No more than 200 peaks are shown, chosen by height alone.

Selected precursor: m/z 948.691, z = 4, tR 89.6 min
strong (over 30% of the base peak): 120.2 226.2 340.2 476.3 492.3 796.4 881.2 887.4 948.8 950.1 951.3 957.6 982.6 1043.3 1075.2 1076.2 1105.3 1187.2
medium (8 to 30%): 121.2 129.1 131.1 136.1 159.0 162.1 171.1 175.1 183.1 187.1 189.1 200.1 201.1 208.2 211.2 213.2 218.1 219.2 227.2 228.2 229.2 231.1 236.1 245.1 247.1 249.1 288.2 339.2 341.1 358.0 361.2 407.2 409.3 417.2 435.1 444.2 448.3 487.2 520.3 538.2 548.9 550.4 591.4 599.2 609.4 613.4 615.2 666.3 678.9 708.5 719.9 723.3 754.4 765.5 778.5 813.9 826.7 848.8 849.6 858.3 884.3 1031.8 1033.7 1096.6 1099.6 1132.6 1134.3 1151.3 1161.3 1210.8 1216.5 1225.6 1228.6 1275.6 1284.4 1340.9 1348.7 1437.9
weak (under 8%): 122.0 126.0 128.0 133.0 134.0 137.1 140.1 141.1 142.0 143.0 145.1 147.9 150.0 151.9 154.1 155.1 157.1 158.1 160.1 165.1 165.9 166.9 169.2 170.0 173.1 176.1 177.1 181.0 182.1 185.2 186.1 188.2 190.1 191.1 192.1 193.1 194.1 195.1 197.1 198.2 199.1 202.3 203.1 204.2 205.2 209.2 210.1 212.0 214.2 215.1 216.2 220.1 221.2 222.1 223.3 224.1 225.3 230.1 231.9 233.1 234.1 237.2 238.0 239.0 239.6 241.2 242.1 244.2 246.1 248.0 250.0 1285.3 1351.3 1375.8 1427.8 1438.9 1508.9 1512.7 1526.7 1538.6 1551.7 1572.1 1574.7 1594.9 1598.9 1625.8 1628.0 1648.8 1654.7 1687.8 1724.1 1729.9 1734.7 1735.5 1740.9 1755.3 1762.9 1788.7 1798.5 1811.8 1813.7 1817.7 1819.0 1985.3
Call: DGVHEAGGYPLEFGTISVSDGISM[Oxidation]GHEGMHFSLVSR
Match probability: 95%
Modifications: oxidation on M24
Formula: C164H247N45O55S2
Monoisotopic mass: 3790.7356 Da
Intensity explained: 29%
Backbone bonds with an ion: 18 of 35
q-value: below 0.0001
Organism: Mycolicibacterium smegmatis
Stretches of unproven order: D1-G2, V3-H4, Y9-P10, G14-I16, V18-D20, G21-M24, G25-E27, G28-H30, F31-L33, V34-S35
Fragment annotation: 120.2 immonium F; 136.1 immonium Y; 145.1 a2; 155.1 b2-H2O; 157.1 y1-H2O; 173.1 b2; 175.1 y1; 181.0 y3(2+); 205.2 b4(2+); 245.1 y2-NH3; 361.2 y3; 409.3 b4; 492.3 b10(2+); 520.3 b5-H2O; 538.2 b5; 548.9 b11(2+); 591.4 b6-H2O; 609.4 b6; 613.4 b12(2+); 666.3 b7; 678.9 y12(2+); 708.5 y6; 723.3 b8; 881.2 y16(2+); 1031.8 y19(2+); 1033.7 y9; 1043.3 y29(3+); 1075.2 y20(2+); 1096.6 b11; 1210.8 y23(2+); 1225.6 b12; 1284.4 y24(2+); 1348.7 y25(2+); 1628.0 y31(2+)

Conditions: The sample analysed here came from Mycolicibacterium smegmatis. Experimental condition: material: whole cells; medium: Middlebrook 7H9; time: mid-exponential phase (OD600 0.8); genotype: nagA deletion mutant. The digesting enzyme was trypsin. Instrument used: Orbitrap Fusion. Fragment m/z values are accurate only to about 0.5.